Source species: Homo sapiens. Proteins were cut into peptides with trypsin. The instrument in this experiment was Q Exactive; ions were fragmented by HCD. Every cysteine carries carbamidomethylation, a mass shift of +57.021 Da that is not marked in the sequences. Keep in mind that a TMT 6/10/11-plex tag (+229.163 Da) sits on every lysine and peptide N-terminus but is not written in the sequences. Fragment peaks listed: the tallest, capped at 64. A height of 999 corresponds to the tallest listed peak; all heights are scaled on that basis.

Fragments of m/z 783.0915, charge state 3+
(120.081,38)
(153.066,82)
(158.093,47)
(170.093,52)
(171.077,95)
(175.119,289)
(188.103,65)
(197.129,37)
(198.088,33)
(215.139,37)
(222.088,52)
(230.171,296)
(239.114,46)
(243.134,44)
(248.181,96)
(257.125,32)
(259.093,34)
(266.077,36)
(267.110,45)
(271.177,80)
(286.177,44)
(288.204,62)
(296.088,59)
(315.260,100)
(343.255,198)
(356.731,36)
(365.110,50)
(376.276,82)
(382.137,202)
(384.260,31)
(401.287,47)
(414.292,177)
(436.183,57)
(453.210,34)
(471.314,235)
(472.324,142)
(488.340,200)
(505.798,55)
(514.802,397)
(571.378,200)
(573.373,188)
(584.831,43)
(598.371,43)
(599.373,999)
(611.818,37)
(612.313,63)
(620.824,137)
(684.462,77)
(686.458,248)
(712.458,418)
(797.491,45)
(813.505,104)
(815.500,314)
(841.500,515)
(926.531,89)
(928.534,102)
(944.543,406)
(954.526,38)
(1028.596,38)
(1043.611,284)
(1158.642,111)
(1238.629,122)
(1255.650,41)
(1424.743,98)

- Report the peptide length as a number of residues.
  Peptide length = 19 residues.

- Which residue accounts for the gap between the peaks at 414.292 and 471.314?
  The spacing comes out at 57.022. That corresponds to glycine (G), residue mass 57.021.

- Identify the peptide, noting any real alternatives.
  LAGQLESM[+15.9949]NDVEELTALLR - highly likely

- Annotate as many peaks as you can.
  158.093: y1-NH3; 175.119: y1; 197.129: internal LT-H2O; 215.139: internal LT; 230.171: intact tag; 243.134: internal LE; 257.125: internal AGQ; 259.093: internal EE; 271.177: y2-NH3; 286.177: internal LTA; 288.204: y2; 315.260: a1; 343.255: b1; 384.260: y3-NH3; 401.287: y3; 414.292: b2; 471.314: b3; 472.324: y4; 571.378: a4; 573.373: y5; 599.373: b4; 684.462: a5; 686.458: y6; 712.458: b5; 797.491: y7-H2O; 813.505: a6; 815.500: y7; 841.500: b6; 926.531: y8-H2O; 928.534: b7; 944.543: y8; 1043.611: y9; 1158.642: y10; 1255.650: y11-NH3

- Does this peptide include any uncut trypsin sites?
  No, none.